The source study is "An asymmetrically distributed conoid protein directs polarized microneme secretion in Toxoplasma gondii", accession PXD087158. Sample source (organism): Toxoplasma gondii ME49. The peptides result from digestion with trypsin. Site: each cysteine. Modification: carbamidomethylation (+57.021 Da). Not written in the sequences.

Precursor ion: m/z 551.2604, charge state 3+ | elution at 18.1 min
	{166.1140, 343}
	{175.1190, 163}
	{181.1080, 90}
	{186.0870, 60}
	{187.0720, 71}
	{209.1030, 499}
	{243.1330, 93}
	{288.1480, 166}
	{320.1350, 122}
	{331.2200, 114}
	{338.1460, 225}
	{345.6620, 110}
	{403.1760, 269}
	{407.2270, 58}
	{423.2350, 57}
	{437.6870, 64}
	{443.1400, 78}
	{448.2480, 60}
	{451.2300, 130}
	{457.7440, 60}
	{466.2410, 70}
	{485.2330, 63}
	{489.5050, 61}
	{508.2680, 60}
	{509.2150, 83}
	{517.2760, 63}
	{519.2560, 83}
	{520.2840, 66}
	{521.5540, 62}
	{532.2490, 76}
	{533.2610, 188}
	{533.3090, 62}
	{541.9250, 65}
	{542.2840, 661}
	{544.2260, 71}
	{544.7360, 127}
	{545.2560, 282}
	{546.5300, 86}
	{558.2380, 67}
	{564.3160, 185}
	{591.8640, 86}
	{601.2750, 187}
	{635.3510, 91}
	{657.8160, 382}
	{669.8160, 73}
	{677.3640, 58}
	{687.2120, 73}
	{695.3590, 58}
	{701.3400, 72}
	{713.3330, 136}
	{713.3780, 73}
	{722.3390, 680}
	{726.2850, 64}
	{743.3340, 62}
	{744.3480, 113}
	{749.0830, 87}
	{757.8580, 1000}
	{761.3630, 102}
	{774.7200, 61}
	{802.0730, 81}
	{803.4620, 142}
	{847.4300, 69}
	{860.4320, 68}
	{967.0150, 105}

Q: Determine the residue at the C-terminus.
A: It is arginine (R).

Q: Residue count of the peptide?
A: Its length is 14 residues.

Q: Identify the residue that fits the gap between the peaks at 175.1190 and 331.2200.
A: The observed gap, 156.1010, agrees with the residue mass of arginine (R), 156.1011.

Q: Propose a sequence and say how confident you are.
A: HAEILAPDDDEDRR (confidence 99%)

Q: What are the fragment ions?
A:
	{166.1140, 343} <y2^2>
	{175.1190, 163} <y1>
	{181.1080, 90} <a2>
	{186.0870, 60} <unassigned>
	{187.0720, 71} <unassigned>
	{209.1030, 499} <b2>
	{243.1330, 93} <internal EI>
	{288.1480, 166} <y4^2>
	{320.1350, 122} <b3-H2O>
	{331.2200, 114} <y2>
	{338.1460, 225} <b3>
	{345.6620, 110} <y5^2>
	{403.1760, 269} <y6^2>
	{407.2270, 58} <unassigned>
	{423.2350, 57} <a4>
	{437.6870, 64} <unassigned>
	{443.1400, 78} <internal PDDD>
	{448.2480, 60} <unassigned>
	{451.2300, 130} <b4>
	{457.7440, 60} <unassigned>
	{466.2410, 70} <unassigned>
	{485.2330, 63} <unassigned>
	{489.5050, 61} <unassigned>
	{508.2680, 60} <unassigned>
	{509.2150, 83} <y8^2>
	{517.2760, 63} <unassigned>
	{519.2560, 83} <unassigned>
	{520.2840, 66} <unassigned>
	{521.5540, 62} <unassigned>
	{532.2490, 76} <unassigned>
	{533.2610, 188} <unassigned>
	{533.3090, 62} <unassigned>
	{541.9250, 65} <unassigned>
	{542.2840, 661} <unassigned>
	{544.2260, 71} <unassigned>
	{544.7360, 127} <y9^2>
	{545.2560, 282} <p-H2O^3>
	{546.5300, 86} <unassigned>
	{558.2380, 67} <unassigned>
	{564.3160, 185} <b5>
	{591.8640, 86} <unassigned>
	{601.2750, 187} <y10^2>
	{635.3510, 91} <b6>
	{657.8160, 382} <y11^2>
	{669.8160, 73} <unassigned>
	{677.3640, 58} <unassigned>
	{687.2120, 73} <internal PDDDED>
	{695.3590, 58} <unassigned>
	{701.3400, 72} <unassigned>
	{713.3330, 136} <y12-H2O^2>
	{713.3780, 73} <unassigned>
	{722.3390, 680} <y12^2>
	{726.2850, 64} <unassigned>
	{743.3340, 62} <unassigned>
	{744.3480, 113} <unassigned>
	{749.0830, 87} <unassigned>
	{757.8580, 1000} <y13^2>
	{761.3630, 102} <unassigned>
	{774.7200, 61} <unassigned>
	{802.0730, 81} <unassigned>
	{803.4620, 142} <unassigned>
	{847.4300, 69} <b8>
	{860.4320, 68} <unassigned>
	{967.0150, 105} <unassigned>